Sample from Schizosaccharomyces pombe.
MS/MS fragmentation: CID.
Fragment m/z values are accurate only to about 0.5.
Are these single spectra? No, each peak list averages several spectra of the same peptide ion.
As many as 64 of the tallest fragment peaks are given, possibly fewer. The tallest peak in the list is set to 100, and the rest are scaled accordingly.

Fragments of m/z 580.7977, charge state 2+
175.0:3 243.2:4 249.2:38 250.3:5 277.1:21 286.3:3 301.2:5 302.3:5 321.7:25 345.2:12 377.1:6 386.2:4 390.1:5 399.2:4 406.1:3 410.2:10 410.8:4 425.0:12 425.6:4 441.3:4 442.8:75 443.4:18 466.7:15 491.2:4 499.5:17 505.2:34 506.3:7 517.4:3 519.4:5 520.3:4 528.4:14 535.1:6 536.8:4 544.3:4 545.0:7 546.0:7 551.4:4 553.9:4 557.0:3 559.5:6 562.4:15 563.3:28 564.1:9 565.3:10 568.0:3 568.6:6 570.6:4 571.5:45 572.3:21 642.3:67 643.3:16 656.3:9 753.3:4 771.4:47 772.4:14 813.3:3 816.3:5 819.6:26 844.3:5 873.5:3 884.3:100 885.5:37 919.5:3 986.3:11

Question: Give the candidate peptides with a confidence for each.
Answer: YILEHC(+57.02)GIR (99%)

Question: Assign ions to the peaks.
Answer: y1 at 175.0; y3 at 345.2; y4 at 505.2; y5 at 642.3; y5^2 at 321.7; y6 at 771.4; y6^2 at 386.2; y7 at 884.3; y7^2 at 442.8; y8^2 at 499.5; b2 at 277.1; b3 at 390.1; b5 at 656.3; b6 at 816.3; b8 at 986.3; y6-H2O at 753.3; a2 at 249.2; a4 at 491.2; prec-H2O^2 at 571.5; y4 isotope at 506.3; y5 isotope at 643.3; y6 isotope at 772.4

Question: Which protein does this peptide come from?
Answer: Fatty acid synthase subunit alpha (fas2, Q10289), residues 1053 to 1061.